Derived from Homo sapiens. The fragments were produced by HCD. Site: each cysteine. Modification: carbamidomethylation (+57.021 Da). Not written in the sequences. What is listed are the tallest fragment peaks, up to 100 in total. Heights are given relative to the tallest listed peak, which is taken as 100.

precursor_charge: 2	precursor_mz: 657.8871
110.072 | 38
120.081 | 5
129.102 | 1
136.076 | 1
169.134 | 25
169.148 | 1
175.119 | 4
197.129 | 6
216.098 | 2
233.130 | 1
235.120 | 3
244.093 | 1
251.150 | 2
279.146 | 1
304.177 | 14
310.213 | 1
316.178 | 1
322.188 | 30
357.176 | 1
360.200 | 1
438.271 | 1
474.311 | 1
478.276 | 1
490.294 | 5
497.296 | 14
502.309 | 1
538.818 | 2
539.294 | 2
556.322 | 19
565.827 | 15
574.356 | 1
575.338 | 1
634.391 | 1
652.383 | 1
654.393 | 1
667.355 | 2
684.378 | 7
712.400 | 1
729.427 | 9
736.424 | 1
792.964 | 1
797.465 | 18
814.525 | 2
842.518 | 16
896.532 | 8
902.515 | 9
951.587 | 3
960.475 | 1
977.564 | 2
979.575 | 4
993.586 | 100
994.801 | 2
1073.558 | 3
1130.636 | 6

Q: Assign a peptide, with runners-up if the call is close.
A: AIHPVIQPVGQR - 0.99

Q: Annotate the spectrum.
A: y1+ 175.119, y3+ 360.200, y5+ 556.322, y6+ 684.378, y7+ 797.465, y8+ 896.532, y9+ 993.586, y9++ 497.296, y10+ 1130.636, y10++ 565.827, b3+ 322.188, y5-NH3+ 539.294, y6-NH3+ 667.355, b3-H2O+ 304.177, internal PV-CO 169.134, internal PV 197.129, internal HP 235.120, internal IH 251.150, internal PVI 310.213, internal PVIQ 438.271, internal PVIQPV 634.391, immonium H 110.072